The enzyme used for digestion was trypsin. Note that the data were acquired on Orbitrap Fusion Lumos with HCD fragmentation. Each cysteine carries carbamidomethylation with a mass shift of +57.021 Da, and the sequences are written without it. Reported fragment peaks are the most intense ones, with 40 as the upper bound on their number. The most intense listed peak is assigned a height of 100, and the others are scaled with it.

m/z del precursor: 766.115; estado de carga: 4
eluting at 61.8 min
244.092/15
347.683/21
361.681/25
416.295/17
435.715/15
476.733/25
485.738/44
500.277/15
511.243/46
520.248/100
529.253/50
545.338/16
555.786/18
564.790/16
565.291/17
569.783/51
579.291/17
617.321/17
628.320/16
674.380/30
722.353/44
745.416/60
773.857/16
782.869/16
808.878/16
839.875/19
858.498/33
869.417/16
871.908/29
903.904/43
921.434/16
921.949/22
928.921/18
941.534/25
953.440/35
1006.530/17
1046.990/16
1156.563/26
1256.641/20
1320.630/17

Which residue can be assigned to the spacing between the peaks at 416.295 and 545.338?
The gap equals 129.043 and corresponds to glutamate (E), which has a residue mass of 129.043.

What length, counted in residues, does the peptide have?
27 residues.

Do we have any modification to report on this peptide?
Yes, it carries oxidation on M20.

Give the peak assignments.
y3 416.295
y4 545.338
y5 674.380
y6 745.416
y7 858.498
y11 1320.630
y14^2+ 839.875
y16^2+ 903.904
y17^2+ 953.440
y24^3+ 921.434
b6 722.353
b6^2+ 361.681
b7 869.417
b8^2+ 485.738
b9^2+ 529.253
b10 1156.563
b11^2+ 628.320
b17^2+ 928.921
y8-64 941.534
y11-64 1256.641
y13-17^2+ 773.857
y16-64^2+ 871.908
b8-18^2+ 476.733
b9-18^2+ 520.248
b10-18^2+ 569.783
DQ internal 244.092

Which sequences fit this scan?
ALDREHFTSVVGADQDDAEM(+15.99)LAEELRK [confident]

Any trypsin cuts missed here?
The peptide has 2, after R4 and R26.